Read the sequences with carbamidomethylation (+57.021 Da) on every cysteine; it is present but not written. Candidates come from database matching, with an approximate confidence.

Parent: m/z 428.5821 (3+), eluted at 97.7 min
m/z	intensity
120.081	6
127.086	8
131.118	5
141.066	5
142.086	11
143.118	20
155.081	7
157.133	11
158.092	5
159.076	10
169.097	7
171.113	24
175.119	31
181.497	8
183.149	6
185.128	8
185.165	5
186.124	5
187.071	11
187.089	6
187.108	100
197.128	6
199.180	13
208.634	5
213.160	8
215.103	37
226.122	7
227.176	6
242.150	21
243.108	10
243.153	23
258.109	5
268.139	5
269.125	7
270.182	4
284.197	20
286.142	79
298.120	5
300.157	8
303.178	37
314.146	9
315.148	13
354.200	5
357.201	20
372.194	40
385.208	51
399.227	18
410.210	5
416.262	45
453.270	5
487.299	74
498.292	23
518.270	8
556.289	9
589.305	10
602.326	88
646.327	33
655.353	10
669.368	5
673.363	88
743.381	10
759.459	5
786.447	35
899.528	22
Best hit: DVAVLLADALQR
Match probability: 0.99
Formula: C56H98N16O18
Theoretical neutral mass: 1282.7245 Da
Bond coverage: 10 of 11
Source protein: Hexokinase (HXK, Q969A8)
Protein positions: 203-214
Taxon: Toxoplasma gondii
Precursor neutral mass: 1282.724 Da
Fragment annotation:
* 175.119 = y_1
* 303.178 = y_2
* 416.262 = y_3
* 208.634 = y_3++
* 487.299 = y_4
* 602.326 = y_5
* 673.363 = y_6
* 786.447 = y_7
* 899.528 = y_8
* 215.103 = b_2
* 286.142 = b_3
* 385.208 = b_4
* 498.292 = b_5
* 158.092 = y_1-NH3
* 655.353 = y_6-H2O
* 187.108 = a_2
* 143.118 = int. VA-CO
* 157.133 = int. LA-CO
* 159.076 = int. AD-CO
* 171.113 = int. VA
* 185.128 = int. LA
* 185.165 = int. VL-CO
* 187.071 = int. AD
* 199.180 = int. LL-CO
* 213.160 = int. VL
* 227.176 = int. LL
* 242.150 = int. LQ
* 258.109 = int. ADA
* 270.182 = int. VAV
* 284.197 = int. AVL
* 300.157 = int. LAD

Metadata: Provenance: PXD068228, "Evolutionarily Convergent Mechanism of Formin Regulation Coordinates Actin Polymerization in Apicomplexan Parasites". Sample origin: Toxoplasma gondii ME49. The sample: strain: ME49; extract: in-gel tryptic digest. The digest was prepared with trypsin. The spectra were recorded on Orbitrap Eclipse.